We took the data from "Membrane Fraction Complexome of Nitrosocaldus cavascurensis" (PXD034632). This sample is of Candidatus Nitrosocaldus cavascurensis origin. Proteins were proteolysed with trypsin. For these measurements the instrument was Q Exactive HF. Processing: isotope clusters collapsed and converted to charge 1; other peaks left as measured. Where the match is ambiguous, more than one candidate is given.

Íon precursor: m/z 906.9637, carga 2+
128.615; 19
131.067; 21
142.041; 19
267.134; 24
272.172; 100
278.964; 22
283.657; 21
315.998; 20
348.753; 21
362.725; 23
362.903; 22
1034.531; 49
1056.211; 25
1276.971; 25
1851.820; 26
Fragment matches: 272.172 y2; 1034.531 b9-H2O
Interpretation: DVIVFLDSYGTM[Oxidation]LAPR (0.60); anything else (0.40)